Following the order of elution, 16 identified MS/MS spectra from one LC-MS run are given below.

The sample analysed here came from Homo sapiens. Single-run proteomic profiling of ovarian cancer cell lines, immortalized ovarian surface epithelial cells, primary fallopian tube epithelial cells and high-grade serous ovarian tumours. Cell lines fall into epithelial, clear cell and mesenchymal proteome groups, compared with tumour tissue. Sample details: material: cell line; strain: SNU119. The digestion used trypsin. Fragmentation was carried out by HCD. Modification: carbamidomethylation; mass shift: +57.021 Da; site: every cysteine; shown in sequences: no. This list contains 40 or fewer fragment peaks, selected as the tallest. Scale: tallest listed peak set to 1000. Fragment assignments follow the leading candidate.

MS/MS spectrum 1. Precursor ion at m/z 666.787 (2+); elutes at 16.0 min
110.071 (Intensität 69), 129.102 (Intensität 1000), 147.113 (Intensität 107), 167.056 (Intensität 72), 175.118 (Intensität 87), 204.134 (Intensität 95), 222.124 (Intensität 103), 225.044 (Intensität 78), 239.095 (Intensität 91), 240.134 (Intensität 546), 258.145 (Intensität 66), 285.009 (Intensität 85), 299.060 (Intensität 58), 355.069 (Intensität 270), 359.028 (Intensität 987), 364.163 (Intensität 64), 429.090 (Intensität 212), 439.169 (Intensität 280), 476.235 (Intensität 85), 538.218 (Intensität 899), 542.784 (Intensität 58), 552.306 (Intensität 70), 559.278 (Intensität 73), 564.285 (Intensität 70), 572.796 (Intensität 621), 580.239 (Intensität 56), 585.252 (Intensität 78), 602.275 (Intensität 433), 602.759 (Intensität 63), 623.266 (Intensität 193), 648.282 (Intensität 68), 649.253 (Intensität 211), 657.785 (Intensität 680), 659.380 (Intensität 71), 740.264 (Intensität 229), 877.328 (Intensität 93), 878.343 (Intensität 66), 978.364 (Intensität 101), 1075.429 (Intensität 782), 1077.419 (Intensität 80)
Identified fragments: 110.07 -> imm(H), 129.10 -> y1-H2O, 147.11 -> y1, 204.13 -> y2, 240.13 -> b2-H2O, 258.15 -> b2, 364.16 -> y3, 439.17 -> y7++, 538.22 -> y9++, 580.24 -> y5, 657.79 -> precursor-H2O++, 740.26 -> y6, 877.33 -> y7, 1075.43 -> y9
Possible identities:
- EKPTHCSECGK (99%)
Explained intensity: 53%

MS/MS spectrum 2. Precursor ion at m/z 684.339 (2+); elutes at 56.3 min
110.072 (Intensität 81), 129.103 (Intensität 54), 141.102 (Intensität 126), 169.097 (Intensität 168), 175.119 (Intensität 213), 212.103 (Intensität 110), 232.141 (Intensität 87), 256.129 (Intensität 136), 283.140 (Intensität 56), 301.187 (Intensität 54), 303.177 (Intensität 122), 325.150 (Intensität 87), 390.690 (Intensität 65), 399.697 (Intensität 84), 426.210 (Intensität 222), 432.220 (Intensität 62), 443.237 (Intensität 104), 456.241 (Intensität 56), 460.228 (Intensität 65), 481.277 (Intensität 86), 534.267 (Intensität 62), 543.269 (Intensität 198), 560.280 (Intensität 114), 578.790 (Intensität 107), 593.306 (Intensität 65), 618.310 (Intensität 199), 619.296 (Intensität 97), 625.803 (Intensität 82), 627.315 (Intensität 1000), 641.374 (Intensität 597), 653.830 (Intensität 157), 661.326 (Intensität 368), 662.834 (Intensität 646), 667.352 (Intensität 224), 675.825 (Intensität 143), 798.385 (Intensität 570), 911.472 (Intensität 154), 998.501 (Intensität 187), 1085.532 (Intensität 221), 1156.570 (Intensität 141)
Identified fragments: 110.07 -> imm(H), 141.10 -> internal PA-CO, 169.10 -> internal PA, 175.12 -> y1, 212.10 -> b2, 232.14 -> y2, 256.13 -> internal PAS, 283.14 -> b3, 303.18 -> y3, 390.69 -> y7-H2O++, 399.70 -> y7++, 432.22 -> y4, 456.24 -> y8++, 534.27 -> y10-H2O++, 543.27 -> y10++, 560.28 -> y5, 578.79 -> y11++, 593.31 -> internal PASSLH, 618.31 -> y12-H2O++, 627.32 -> y12++, 661.33 -> y6, 675.83 -> precursor-NH3++, 798.39 -> y7, 911.47 -> y8, 998.50 -> y9, 1085.53 -> y10, 1156.57 -> y11
Possible identities:
- (carb)-APASSLHTQEAGR (99%)
Explained intensity: 66%

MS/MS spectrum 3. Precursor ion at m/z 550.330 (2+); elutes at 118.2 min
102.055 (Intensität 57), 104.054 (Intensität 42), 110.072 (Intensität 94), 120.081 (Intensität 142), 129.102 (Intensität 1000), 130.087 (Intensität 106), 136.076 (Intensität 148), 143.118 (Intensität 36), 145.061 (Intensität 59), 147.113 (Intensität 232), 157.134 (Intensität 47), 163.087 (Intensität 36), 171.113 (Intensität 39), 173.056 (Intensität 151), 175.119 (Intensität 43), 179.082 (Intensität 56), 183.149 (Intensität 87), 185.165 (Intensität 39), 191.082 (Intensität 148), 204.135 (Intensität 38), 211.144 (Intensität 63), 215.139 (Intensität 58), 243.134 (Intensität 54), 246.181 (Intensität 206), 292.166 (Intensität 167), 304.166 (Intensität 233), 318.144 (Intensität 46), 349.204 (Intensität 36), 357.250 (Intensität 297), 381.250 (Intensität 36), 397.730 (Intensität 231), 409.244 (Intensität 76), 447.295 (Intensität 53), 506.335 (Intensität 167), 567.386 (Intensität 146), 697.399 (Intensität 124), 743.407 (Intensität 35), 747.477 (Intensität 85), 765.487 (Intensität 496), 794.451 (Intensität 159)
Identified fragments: 129.10 -> y1-H2O, 130.09 -> y1-NH3, 136.08 -> imm(Y), 147.11 -> y1, 179.08 -> a1, 318.14 -> b2-NH3, 357.25 -> y3, 409.24 -> internal PTPI, 447.30 -> y8++, 567.39 -> y5, 743.41 -> b6, 747.48 -> y7-H2O, 765.49 -> y7
Possible identities:
- (carb)-YKPTPIPIK (99%)
Explained intensity: 52%

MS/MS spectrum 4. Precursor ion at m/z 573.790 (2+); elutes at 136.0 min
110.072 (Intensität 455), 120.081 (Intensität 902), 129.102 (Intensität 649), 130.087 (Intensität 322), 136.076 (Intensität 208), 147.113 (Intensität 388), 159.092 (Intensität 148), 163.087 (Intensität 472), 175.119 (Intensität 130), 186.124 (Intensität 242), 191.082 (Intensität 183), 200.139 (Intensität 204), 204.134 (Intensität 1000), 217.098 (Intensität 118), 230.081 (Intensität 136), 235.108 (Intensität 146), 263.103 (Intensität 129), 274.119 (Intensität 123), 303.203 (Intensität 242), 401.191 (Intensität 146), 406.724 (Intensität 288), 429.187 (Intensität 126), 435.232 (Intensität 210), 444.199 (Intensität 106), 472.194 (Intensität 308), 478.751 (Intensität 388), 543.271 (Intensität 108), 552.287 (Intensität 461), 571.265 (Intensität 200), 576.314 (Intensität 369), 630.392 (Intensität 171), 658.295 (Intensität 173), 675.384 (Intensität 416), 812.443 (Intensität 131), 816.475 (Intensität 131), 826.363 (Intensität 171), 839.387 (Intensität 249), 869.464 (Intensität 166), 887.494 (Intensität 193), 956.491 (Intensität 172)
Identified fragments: 110.07 -> imm(H), 120.08 -> imm(F), 129.10 -> y1-H2O, 130.09 -> y1-NH3, 147.11 -> y1, 159.09 -> imm(W), 163.09 -> a1, 186.12 -> y2-H2O, 191.08 -> b1, 204.13 -> y2, 274.12 -> internal SW, 303.20 -> y3, 406.72 -> y7++, 435.23 -> y8++, 444.20 -> a4, 472.19 -> b4, 478.75 -> y9++, 543.27 -> a5, 571.27 -> b5, 576.31 -> y5, 658.30 -> b6, 675.38 -> y6, 812.44 -> y7, 826.36 -> b7-H2O, 869.46 -> y8, 956.49 -> y9
Possible identities:
- (carb)-FSGHVSWVGK (99%)
Explained intensity: 77%

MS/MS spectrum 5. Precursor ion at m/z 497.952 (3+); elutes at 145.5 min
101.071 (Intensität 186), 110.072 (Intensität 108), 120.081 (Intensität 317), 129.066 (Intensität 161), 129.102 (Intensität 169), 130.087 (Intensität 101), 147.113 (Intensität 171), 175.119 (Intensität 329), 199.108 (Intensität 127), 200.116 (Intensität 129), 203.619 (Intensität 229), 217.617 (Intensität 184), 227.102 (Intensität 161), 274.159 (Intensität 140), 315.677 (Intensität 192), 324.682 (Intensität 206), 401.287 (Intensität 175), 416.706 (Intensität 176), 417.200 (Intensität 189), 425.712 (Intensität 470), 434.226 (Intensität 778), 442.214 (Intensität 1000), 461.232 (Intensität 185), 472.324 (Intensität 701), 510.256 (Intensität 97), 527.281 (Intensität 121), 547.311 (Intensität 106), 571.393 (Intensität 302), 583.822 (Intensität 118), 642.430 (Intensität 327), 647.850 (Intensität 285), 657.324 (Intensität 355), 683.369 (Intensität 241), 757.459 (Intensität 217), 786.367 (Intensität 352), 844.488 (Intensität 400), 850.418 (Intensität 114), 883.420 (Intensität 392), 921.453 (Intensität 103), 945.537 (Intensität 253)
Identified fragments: 110.07 -> imm(H), 175.12 -> y1, 200.12 -> b1, 217.62 -> b3++, 274.16 -> b4++, 315.68 -> b5-H2O++, 324.68 -> b5++, 401.29 -> y3, 416.71 -> b7-H2O++, 417.20 -> b3-NH3, 425.71 -> b7++, 434.23 -> b3, 461.23 -> b8++, 472.32 -> y4, 547.31 -> b4, 571.39 -> y5, 642.43 -> y6, 757.46 -> y7, 844.49 -> y8, 850.42 -> b7, 921.45 -> b8, 945.54 -> y9
Possible identities:
- (carb)-RPHLTSDAVALLR (99%)
Explained intensity: 56%

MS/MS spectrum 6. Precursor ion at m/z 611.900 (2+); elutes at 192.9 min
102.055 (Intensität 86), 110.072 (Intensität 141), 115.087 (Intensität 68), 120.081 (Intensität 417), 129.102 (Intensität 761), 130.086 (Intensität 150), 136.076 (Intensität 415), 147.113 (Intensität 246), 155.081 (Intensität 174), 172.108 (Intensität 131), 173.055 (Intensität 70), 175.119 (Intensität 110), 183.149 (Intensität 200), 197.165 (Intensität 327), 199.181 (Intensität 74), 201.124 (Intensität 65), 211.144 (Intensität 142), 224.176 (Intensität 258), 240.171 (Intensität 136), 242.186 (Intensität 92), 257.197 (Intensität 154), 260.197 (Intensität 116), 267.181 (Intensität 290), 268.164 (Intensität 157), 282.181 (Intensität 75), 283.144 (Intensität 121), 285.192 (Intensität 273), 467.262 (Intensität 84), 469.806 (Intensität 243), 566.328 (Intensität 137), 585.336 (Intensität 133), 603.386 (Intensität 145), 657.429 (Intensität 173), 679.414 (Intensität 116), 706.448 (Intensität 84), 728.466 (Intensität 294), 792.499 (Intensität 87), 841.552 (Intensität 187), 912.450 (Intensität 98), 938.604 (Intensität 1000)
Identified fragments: 129.10 -> y1-H2O, 130.09 -> y1-NH3, 147.11 -> y1, 172.11 -> b1, 183.15 -> internal LP-CO, 211.14 -> internal LP, 242.19 -> y2-H2O, 257.20 -> a2, 260.20 -> y2, 267.18 -> b2-H2O, 268.16 -> b2-NH3, 282.18 -> internal PLA, 285.19 -> b2, 467.26 -> internal PLAGQ, 469.81 -> y9++, 566.33 -> internal PLAGQV, 603.39 -> precursor-NH3++, 657.43 -> y6, 728.47 -> y7, 841.55 -> y8, 938.60 -> y9
Possible identities:
- (carb)-KLPLAGQVLLK (99%)
Explained intensity: 63%

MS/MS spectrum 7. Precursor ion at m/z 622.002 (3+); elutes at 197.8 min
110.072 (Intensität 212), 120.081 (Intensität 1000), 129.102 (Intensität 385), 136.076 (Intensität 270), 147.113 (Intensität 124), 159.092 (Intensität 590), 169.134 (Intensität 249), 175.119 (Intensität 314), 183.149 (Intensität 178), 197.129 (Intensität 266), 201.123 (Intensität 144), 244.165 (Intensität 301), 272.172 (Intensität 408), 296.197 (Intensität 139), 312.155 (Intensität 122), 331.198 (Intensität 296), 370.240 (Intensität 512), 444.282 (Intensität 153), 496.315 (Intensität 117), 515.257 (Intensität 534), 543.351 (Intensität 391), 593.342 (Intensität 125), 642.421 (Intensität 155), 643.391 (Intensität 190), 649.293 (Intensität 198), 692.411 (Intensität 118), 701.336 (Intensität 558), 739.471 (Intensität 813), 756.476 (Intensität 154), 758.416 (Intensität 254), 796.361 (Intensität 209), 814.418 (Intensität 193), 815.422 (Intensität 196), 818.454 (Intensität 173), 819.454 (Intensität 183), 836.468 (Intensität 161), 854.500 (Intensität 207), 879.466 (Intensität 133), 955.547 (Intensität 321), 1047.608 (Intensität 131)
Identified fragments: 120.08 -> imm(F), 129.10 -> y1-H2O, 136.08 -> imm(Y), 147.11 -> y1, 169.13 -> internal PV-CO, 197.13 -> internal PV, 201.12 -> internal LS, 244.17 -> y2, 296.20 -> internal PVV, 312.16 -> internal DPV, 331.20 -> y3, 370.24 -> y7++, 444.28 -> y4, 496.32 -> internal PVVLS, 543.35 -> y5, 642.42 -> y6, 649.29 -> b5, 739.47 -> y7, 796.36 -> b6, 854.50 -> y8, 955.55 -> y9
Possible identities:
- (carb)-KYEQGFITDPVVLSPK (99%)
Explained intensity: 57%

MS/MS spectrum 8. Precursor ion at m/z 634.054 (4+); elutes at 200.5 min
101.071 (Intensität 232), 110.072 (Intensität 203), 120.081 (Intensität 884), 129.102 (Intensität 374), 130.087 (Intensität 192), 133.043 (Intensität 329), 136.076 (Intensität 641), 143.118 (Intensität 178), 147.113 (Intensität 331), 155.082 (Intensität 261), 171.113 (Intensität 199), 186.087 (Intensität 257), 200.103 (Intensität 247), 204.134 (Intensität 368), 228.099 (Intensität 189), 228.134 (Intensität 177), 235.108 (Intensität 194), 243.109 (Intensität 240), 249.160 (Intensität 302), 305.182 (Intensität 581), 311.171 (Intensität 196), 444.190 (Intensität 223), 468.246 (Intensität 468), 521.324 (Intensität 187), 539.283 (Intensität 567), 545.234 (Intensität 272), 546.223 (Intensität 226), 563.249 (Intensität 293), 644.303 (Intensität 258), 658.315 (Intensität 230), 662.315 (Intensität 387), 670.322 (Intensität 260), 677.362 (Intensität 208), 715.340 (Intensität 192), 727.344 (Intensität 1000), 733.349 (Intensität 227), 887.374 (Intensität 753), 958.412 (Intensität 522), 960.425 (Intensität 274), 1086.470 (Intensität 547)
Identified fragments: 101.07 -> a1, 120.08 -> imm(F), 129.10 -> y1-H2O, 130.09 -> y1-NH3, 133.04 -> imm(C(cam)), 136.08 -> imm(Y), 143.12 -> internal VA-CO, 147.11 -> y1, 171.11 -> internal VA, 186.09 -> internal GQ, 200.10 -> b2, 204.13 -> y2, 228.13 -> internal GLG, 235.11 -> internal AY, 243.11 -> internal GQG, 305.18 -> y3, 444.19 -> y8++, 468.25 -> y4, 539.28 -> y5, 545.23 -> b5-H2O, 546.22 -> b5-NH3, 563.25 -> b5, 644.30 -> b6-H2O, 662.32 -> b6, 670.32 -> y6, 715.34 -> b7-H2O, 727.34 -> y7, 733.35 -> b7, 887.37 -> y8, 958.41 -> y9, 1086.47 -> y11
Possible identities:
- QAFTDVATGSLGQGLGAACGMAYTGK via the M+1 peak (90%)
Explained intensity: 85%

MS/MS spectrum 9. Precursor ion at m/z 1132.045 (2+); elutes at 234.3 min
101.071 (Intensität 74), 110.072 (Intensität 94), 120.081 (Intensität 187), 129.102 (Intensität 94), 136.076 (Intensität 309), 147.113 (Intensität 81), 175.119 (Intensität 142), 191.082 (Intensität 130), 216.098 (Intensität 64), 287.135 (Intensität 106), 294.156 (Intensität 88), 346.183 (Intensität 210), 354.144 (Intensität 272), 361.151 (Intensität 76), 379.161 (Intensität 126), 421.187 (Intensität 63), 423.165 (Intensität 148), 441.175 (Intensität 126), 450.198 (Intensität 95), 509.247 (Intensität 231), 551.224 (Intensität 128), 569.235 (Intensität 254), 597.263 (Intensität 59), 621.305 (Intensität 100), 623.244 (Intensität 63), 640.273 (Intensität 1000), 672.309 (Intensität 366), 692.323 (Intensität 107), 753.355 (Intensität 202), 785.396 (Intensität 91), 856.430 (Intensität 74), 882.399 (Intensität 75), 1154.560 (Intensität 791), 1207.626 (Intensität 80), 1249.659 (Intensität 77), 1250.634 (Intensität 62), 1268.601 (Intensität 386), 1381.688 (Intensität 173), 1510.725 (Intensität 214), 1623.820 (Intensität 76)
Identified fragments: 101.07 -> imm(Q), 120.08 -> imm(F), 136.08 -> imm(Y), 175.12 -> y1, 191.08 -> b1, 216.10 -> internal SQ, 287.14 -> internal SQA, 346.18 -> y3, 354.14 -> b2, 361.15 -> internal YSQ-H2O, 379.16 -> internal YSQ, 423.17 -> b3-H2O, 441.18 -> b3, 450.20 -> internal YSQA, 509.25 -> y4, 551.22 -> b4-H2O, 569.24 -> b4, 623.24 -> b5-NH3, 640.27 -> b5, 672.31 -> y5, 753.36 -> b6, 785.40 -> y6, 856.43 -> y7, 882.40 -> b7, 1154.56 -> y10, 1268.60 -> y11, 1381.69 -> y12, 1510.73 -> y13, 1623.82 -> y14
Possible identities:
- (carb)-FYSQAIELNPSNAIYYGNR (99%)
Explained intensity: 87%

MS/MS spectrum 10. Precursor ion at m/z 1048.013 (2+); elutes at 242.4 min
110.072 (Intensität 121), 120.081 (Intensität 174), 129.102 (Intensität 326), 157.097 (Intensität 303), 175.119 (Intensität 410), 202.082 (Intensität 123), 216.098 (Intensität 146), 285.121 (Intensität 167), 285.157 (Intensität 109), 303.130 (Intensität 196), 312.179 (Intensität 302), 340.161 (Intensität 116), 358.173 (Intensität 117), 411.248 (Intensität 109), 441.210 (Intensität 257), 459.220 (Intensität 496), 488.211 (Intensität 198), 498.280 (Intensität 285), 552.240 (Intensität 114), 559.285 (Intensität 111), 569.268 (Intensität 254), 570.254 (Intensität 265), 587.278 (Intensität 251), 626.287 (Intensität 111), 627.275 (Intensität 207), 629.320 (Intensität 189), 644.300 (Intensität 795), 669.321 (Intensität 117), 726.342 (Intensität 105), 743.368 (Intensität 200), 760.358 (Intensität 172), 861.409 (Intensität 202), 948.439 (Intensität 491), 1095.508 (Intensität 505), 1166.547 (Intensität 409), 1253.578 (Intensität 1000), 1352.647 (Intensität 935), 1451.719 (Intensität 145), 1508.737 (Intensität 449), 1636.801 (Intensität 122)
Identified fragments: 110.07 -> imm(H), 120.08 -> imm(F), 129.10 -> a1, 157.10 -> b1, 175.12 -> y1, 202.08 -> internal SN, 216.10 -> internal NT, 285.12 -> internal SNT-H2O, 285.16 -> internal QGV, 303.13 -> internal SNT, 312.18 -> y2, 340.16 -> b3-H2O, 358.17 -> b3, 411.25 -> y3, 441.21 -> b4-H2O, 459.22 -> b4, 498.28 -> y4, 559.29 -> a5, 569.27 -> b5-H2O, 570.25 -> b5-NH3, 587.28 -> b5, 626.29 -> b6-H2O, 627.28 -> b6-NH3, 629.32 -> y5, 644.30 -> b6, 726.34 -> b7-NH3, 743.37 -> b7, 760.36 -> y6, 861.41 -> y7, 948.44 -> y8, 1095.51 -> y9, 1166.55 -> y10, 1253.58 -> y11, 1352.65 -> y12, 1451.72 -> y13, 1508.74 -> y14, 1636.80 -> y15
Possible identities:
- (carb)-LSNTQGVVSAFSTMMSVHR (99%)
Explained intensity: 96%

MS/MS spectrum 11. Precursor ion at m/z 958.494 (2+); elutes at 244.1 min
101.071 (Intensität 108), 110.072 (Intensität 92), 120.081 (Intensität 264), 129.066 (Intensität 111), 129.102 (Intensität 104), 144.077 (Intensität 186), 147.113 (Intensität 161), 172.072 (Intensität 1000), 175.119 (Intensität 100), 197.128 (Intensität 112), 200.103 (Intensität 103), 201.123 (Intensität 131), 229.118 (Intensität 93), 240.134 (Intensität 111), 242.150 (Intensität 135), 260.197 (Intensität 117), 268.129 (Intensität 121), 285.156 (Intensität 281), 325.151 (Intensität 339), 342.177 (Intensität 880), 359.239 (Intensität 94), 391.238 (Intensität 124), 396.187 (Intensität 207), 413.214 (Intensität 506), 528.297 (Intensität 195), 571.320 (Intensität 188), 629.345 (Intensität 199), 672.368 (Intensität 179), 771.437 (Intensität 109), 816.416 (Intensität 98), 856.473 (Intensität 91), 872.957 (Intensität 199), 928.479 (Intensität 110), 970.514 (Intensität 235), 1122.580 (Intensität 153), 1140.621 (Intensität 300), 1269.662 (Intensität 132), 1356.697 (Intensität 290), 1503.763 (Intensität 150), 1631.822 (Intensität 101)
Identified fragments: 101.07 -> imm(Q), 110.07 -> imm(H), 120.08 -> imm(F), 129.07 -> internal GA, 129.10 -> y1-H2O, 144.08 -> a1, 147.11 -> y1, 172.07 -> b1, 242.15 -> internal IGA, 260.20 -> y2, 268.13 -> b2-NH3, 285.16 -> b2, 325.15 -> b3-NH3, 342.18 -> b3, 391.24 -> y3, 396.19 -> b4-NH3, 413.21 -> b4, 528.30 -> y4, 629.35 -> y5, 816.42 -> y15++, 856.47 -> y7, 872.96 -> y16++, 970.51 -> y8, 1140.62 -> y10, 1269.66 -> y11, 1356.70 -> y12, 1503.76 -> y13, 1631.82 -> y15
Possible identities:
- (carb)-QIGAFSEGINNLTHMLK (99%)
Explained intensity: 82%

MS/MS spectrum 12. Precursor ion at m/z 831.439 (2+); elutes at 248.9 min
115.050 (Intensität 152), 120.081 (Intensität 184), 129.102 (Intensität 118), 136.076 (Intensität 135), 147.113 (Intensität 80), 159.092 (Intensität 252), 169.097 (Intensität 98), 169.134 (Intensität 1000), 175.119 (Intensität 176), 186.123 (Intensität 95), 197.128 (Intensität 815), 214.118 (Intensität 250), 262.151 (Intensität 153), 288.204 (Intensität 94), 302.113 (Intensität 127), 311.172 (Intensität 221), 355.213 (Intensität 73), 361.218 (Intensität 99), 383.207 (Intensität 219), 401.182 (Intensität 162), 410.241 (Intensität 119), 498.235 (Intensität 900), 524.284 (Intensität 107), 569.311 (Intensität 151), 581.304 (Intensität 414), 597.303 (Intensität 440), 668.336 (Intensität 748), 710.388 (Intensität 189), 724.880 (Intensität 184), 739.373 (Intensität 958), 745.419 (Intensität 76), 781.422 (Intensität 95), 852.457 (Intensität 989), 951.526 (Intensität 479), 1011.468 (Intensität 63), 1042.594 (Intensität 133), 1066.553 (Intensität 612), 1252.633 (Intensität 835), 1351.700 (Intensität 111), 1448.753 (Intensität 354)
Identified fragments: 115.05 -> b1, 136.08 -> imm(Y), 159.09 -> imm(W), 169.13 -> internal VP-CO, 175.12 -> y1, 186.12 -> a2, 197.13 -> internal VP, 214.12 -> b2, 262.15 -> y2, 302.11 -> internal WD, 311.17 -> b3, 361.22 -> y3, 383.21 -> internal PVW, 401.18 -> internal VWD, 410.24 -> b4, 498.24 -> internal PVWD, 524.28 -> y4, 581.30 -> y5, 597.30 -> internal PVWDV, 668.34 -> y6, 710.39 -> internal PVWDVL, 724.88 -> y13++, 739.37 -> y7, 852.46 -> y8, 951.53 -> y9, 1066.55 -> y10, 1252.63 -> y11, 1351.70 -> y12, 1448.75 -> y13
Possible identities:
- (carb)-AVPVWDVLASGYVSR (99%)
Explained intensity: 91%

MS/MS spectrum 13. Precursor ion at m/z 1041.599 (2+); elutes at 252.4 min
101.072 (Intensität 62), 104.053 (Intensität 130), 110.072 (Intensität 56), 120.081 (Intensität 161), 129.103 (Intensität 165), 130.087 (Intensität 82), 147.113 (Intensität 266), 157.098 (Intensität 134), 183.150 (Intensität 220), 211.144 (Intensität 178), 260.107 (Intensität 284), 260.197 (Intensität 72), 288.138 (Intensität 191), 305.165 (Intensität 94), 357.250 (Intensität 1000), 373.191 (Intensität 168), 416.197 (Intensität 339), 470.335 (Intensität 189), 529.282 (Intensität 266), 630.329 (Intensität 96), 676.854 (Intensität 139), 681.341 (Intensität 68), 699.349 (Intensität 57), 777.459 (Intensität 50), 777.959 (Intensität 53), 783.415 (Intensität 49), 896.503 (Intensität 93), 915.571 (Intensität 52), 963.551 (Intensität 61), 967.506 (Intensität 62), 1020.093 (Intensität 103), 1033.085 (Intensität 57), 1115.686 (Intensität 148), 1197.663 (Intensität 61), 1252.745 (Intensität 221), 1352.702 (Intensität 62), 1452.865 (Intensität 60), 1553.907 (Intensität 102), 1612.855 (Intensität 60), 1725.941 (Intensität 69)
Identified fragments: 101.07 -> imm(Q), 104.05 -> imm(M), 110.07 -> imm(H), 120.08 -> imm(F), 129.10 -> a1, 130.09 -> y1-NH3, 147.11 -> y1, 157.10 -> b1, 183.15 -> internal LP-CO, 211.14 -> internal LP, 260.11 -> internal MQ, 260.20 -> y2, 288.14 -> b2, 357.25 -> y3, 373.19 -> internal MQI, 416.20 -> b3, 470.34 -> y4, 529.28 -> b4, 630.33 -> b5, 676.85 -> b12++, 699.35 -> b6-H2O, 777.46 -> y14++, 777.96 -> y14++ M+1, 915.57 -> y8, 963.55 -> y17++, 967.51 -> b8, 1033.09 -> precursor-NH3++, 1115.69 -> y10, 1252.75 -> y11, 1352.70 -> b12, 1452.87 -> y13, 1553.91 -> y14, 1612.86 -> b14, 1725.94 -> b15
Possible identities:
- (carb)-LMQITSLHSLNAFLLPIK (99%)
Explained intensity: 92%

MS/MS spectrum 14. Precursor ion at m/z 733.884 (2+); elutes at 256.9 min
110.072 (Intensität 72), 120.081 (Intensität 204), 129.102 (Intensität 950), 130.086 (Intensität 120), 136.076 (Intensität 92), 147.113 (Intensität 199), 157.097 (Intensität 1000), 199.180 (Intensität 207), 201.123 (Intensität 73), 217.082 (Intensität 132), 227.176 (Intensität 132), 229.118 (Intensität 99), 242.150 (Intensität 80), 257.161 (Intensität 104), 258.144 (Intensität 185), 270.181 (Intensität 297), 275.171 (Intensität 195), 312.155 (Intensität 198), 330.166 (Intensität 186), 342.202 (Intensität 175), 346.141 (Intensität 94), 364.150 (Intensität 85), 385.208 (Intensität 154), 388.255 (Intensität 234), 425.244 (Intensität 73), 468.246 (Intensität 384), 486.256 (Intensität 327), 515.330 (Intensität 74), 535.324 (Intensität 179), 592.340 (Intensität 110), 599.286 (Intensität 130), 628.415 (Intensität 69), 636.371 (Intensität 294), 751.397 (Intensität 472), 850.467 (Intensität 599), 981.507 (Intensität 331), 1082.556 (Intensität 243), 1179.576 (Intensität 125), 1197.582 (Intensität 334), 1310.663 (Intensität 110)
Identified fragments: 120.08 -> imm(F), 129.10 -> a1, 130.09 -> y1-NH3, 147.11 -> y1, 157.10 -> b1, 201.12 -> internal LD-CO, 217.08 -> internal DT, 229.12 -> internal LD, 242.15 -> internal LQ, 257.16 -> y2-H2O, 258.14 -> y2-NH3, 270.18 -> b2, 275.17 -> y2, 312.16 -> internal LDT-H2O, 330.17 -> internal LDT, 346.14 -> internal MVD, 364.15 -> internal DTF, 385.21 -> b3, 388.26 -> y3, 468.25 -> b4-H2O, 486.26 -> b4, 535.32 -> y4, 636.37 -> y5, 751.40 -> y6, 850.47 -> y7, 981.51 -> y8, 1082.56 -> y9, 1179.58 -> y10-H2O, 1197.58 -> y10, 1310.66 -> y11
Possible identities:
- (carb)-LLDTMVDTFLQK (99%)
Explained intensity: 88%

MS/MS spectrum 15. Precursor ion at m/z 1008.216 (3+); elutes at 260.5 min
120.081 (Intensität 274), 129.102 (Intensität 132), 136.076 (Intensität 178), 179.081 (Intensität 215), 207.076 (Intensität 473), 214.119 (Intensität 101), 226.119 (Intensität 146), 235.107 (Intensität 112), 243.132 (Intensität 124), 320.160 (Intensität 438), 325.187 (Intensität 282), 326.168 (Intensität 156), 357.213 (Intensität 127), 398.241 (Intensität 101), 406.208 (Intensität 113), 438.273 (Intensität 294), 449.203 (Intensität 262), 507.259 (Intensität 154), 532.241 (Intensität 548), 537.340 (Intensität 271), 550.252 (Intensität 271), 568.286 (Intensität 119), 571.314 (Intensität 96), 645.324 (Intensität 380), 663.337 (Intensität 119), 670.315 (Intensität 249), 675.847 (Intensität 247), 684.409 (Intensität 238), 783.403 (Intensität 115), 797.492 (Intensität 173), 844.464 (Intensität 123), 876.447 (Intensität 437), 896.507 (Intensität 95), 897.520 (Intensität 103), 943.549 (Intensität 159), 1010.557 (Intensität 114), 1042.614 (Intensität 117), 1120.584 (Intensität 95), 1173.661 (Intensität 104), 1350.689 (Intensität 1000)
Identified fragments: 120.08 -> imm(F), 129.10 -> y1-H2O, 136.08 -> imm(Y), 179.08 -> a1, 207.08 -> b1, 214.12 -> internal NV, 226.12 -> internal PGA, 243.13 -> internal IE, 320.16 -> b2, 325.19 -> internal VPGA, 406.21 -> y3, 438.27 -> internal PGAVL, 449.20 -> b3, 507.26 -> y4, 532.24 -> b4-H2O, 537.34 -> internal PGAVLV, 550.25 -> b4, 568.29 -> internal PGWNL, 645.32 -> b5-H2O, 663.34 -> b5, 675.85 -> y11++, 783.40 -> y6, 876.45 -> b7, 1350.69 -> y11
Possible identities:
- (carb)-YIETLNVPGAVLVFLPGWNLIYTMQK (90%)
Explained intensity: 76%

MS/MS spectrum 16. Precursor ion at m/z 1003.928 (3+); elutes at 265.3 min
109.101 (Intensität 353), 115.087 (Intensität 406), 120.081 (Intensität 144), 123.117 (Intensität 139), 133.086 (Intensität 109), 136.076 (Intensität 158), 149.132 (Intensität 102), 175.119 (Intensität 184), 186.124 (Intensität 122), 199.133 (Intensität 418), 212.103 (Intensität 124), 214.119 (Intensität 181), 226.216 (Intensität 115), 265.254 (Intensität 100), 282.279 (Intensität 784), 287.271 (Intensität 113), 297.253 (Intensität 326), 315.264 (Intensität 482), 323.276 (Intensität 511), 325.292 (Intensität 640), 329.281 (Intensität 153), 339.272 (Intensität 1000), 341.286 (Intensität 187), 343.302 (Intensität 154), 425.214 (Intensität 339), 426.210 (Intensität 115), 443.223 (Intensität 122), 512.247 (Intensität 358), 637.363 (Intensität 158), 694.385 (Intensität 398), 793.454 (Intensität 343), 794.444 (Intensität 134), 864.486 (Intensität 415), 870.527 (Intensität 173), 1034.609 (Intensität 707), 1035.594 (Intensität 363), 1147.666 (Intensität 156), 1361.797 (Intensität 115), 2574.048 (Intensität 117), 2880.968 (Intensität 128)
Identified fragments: 136.08 -> imm(Y), 175.12 -> y1, 186.12 -> a2, 214.12 -> b2, 425.21 -> b4-H2O, 443.22 -> b4, 512.25 -> b5-H2O, 637.36 -> y5, 694.39 -> y6, 793.45 -> y7, 864.49 -> y8, 1034.61 -> y10, 1147.67 -> y11, 1361.80 -> y13
Possible identities:
- (carb)-GIQTSPVLLASLGVGLVTLLGLAVGSYLVR (90%)
Explained intensity: 34%